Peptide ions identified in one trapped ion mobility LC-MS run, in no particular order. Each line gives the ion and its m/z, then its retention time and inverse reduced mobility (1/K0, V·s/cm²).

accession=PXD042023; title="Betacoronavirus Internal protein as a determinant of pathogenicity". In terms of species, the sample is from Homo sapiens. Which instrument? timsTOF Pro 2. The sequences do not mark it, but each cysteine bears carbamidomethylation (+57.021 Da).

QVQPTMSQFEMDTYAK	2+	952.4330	37.4	1.162
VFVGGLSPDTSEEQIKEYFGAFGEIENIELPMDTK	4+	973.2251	55.2	1.137
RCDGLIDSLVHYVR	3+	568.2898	40.8	0.905
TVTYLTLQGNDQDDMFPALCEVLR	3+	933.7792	53.6	1.014
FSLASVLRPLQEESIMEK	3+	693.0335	48.8	0.885
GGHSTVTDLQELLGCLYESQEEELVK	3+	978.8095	53.0	1.166
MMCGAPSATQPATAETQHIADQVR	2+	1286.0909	40.8	1.487
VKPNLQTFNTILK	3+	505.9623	36.1	0.762
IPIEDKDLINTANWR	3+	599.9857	38.6	0.867
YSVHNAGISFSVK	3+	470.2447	28.6	0.770
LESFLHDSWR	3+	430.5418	32.9	0.805
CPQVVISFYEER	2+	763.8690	39.2	1.051
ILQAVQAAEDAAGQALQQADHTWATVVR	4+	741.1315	54.8	0.978
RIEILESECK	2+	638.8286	21.4	0.930
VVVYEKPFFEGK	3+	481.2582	31.7	0.837
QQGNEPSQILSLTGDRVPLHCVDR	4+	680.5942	38.1	0.919
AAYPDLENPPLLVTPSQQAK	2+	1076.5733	43.1	1.239
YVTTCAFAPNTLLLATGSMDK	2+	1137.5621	48.5	1.280
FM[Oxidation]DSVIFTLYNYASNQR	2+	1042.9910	50.2	1.213
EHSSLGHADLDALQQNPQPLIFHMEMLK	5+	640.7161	44.3	0.965
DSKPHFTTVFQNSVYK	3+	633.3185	31.3	0.876
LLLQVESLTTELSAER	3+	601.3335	48.3	0.901
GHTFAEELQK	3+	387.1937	17.4	0.707
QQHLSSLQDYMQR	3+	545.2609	27.3	0.797
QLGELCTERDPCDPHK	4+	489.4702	18.5	0.817
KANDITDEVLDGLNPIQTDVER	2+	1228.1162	45.9	1.324
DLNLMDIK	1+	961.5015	39.5	1.223
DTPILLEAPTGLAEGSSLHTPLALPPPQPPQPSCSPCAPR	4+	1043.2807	50.2	1.156
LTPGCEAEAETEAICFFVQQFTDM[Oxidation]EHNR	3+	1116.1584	54.7	1.201
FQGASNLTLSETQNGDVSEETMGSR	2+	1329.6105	35.6	1.306
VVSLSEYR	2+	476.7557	22.9	0.846
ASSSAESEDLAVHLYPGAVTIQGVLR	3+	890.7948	46.2	1.174
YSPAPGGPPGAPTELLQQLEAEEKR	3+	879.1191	44.7	1.078
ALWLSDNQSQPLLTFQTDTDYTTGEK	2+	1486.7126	49.6	1.449
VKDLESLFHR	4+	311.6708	28.7	0.700
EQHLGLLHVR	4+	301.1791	21.0	0.693
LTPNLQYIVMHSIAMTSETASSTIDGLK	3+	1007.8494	55.1	1.116
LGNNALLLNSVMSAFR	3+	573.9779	52.1	0.875
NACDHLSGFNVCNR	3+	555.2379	23.7	0.823
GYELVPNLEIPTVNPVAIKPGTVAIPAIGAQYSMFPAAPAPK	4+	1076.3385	54.6	1.261
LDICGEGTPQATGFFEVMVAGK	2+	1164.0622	50.6	1.276
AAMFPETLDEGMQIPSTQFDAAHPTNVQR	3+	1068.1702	45.0	1.083
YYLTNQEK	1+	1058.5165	34.2	1.273
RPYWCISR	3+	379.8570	22.6	0.713
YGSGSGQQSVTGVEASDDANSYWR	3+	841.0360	33.9	1.066
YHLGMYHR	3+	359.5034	14.2	0.696
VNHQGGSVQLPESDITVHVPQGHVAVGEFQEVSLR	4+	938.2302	40.9	1.095
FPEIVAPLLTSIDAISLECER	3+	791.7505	57.2	1.034
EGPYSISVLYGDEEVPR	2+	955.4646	42.8	1.154
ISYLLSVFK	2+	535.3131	45.3	0.873
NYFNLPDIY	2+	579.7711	51.9	0.868
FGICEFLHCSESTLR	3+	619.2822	43.2	0.839
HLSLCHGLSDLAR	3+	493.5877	27.1	0.839
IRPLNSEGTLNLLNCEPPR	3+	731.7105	38.3	0.918
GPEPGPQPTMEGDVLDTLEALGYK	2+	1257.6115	53.5	1.339
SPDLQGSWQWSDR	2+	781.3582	36.5	1.049
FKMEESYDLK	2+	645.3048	25.9	0.964
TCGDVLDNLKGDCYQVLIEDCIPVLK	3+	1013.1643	51.1	1.104
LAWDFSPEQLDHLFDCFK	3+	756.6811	54.8	0.908
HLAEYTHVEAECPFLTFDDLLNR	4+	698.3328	47.6	1.000
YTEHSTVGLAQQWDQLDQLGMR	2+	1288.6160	43.3	1.319
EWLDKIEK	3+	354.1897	26.1	0.702
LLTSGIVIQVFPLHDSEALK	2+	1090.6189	48.5	1.357
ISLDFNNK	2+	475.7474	29.2	0.830
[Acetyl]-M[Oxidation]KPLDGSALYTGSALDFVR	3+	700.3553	37.9	0.967
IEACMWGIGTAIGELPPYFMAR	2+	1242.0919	55.0	1.318
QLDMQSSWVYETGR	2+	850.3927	38.1	1.083